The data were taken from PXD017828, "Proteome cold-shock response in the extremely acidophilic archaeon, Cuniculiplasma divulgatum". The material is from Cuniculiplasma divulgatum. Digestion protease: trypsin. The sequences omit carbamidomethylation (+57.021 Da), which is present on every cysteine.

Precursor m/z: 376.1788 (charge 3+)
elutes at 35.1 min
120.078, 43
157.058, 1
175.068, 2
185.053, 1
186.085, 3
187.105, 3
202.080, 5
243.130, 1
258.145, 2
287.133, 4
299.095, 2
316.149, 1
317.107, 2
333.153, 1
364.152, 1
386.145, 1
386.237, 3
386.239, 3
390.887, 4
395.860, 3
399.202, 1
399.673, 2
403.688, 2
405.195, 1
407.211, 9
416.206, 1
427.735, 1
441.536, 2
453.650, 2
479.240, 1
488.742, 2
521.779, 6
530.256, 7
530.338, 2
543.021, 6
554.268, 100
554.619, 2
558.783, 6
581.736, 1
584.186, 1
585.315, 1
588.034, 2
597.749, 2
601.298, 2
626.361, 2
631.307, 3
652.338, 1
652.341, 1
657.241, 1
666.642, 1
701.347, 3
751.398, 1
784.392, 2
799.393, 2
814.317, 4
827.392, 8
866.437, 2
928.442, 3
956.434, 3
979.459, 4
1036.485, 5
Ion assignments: 386.239 [y4], 652.341 [y6], 751.398 [y7], 866.437 [y8], 979.459 [y9-H2O]
Proposed peptide: EMDVEHPAAK - fairly high, 90%
Modifications: none | Monoisotopic mass: 1125.5125 Da | Precursor mass error: +1.9 ppm | Intensity explained: 4% | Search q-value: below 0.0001 | Stretches of unproven order: E1-M2, E5-H6, P7-K10